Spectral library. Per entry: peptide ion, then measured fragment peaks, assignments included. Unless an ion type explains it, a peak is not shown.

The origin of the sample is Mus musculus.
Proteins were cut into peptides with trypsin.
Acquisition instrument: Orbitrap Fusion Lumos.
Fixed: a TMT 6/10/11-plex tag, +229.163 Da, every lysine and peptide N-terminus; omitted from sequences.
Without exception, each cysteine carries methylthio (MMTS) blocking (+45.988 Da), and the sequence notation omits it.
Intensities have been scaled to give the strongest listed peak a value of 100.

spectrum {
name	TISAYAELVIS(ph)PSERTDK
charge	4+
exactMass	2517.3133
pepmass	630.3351
       mz        RA     label
=============================
 102.0549        14    imm. E
 136.0756        44    imm. Y
 201.0868        12    int AE
 230.1701        27   tag ion
 376.2758        31        y1
 531.2930        49      y7^2
 531.3325        13        b3
 565.8040        29   y8-98^2
 584.3599         9     b4-18
 602.3713        76        b4
 614.7927         8      y8^2
 622.3463       100   y9-98^2
 671.8807        68  y10-98^2
 720.8694        10     y10^2
 728.4224        35  y11-98^2
 765.4349        57        b5
 792.9438        20  y12-98^2
 793.4454        22 y12-98^2+i
 836.4710        32        b6
 965.5139        66        b7
1078.5978        13        b8
}
Est. probability: 98%

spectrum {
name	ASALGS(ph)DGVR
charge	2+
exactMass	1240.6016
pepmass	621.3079
       mz        RA     label
=============================
 175.1186         4        y1
 230.1697         7   tag ion
 273.2119         2        a1
 301.2068         2        b1
 331.2084        12        y3
 388.2385         2        b2
 446.2350         1        y4
 459.2762         2        b3
 572.3188       100 precursor-98^2
 698.4018         1     b6-98
 813.4279        10     b7-98
 843.4297         3     y9-98
 870.4493         4     b8-98
 969.5154         2     b9-98
}
Est. probability: 99%

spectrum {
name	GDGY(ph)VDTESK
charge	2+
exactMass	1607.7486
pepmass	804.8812
       mz        RA     label
=============================
 230.1696       100   tag ion
 287.1910        17        b1
 376.2749        30        y1
 402.2177        81        b2
 459.2395        14        b3
 463.3067        48        y2
 592.3499        11        y3
 693.3968        88        y4
 702.2686        22        b4
 755.8939        99 precursor-98^2
 773.3411        11        a5
 795.8748        94 precursor-18^2
 801.3367        16        b5
 808.4240        25        y5
 907.4909        18        y6
 916.3630        69        b6
1146.4524        19        b8
1207.5420        40        y8
}
Est. probability: 99%

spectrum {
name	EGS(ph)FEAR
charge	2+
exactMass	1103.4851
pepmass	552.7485
       mz        RA     label
=============================
 158.0921         2     y1-17
 175.1186         7        y1
 229.1291         2     y2-17
 230.1698         3   tag ion
 246.1557        16        y2
 359.2123         2        b1
 416.2338         1        b2
 485.2549         4     b3-98
 503.7605       100 precursor-98^2
 522.2661         3        y4
 632.3233         5     b4-98
 648.3091         3     y6-98
 761.3655        14     b5-98
 832.4022         3     b6-98
 859.3414         1        b5
}
Est. probability: 99%

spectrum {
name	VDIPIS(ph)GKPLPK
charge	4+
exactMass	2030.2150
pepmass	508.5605
       mz        RA     label
=============================
 183.1485        21 int IP-28
 211.1433         6    int IP
 230.1695        25   tag ion
 237.1671        13      y2^2
 376.2749        18        y1
 415.2854         4    int GK
 444.2645        59        b2
 473.3274       100        y2
 529.3531         8        a3
 557.3486        74        b3
 582.2841         4 int S(ph)GK
 583.8854        16   y7-98^2
 625.8962        53   b8-98^2
 632.8745         7      y7^2
 640.4278        15   y8-98^2
 674.8846         9      b8^2
 683.4644        18        y4
 688.9539         7   y9-98^2
 730.9659         4  b10-98^2
}
Est. probability: 99%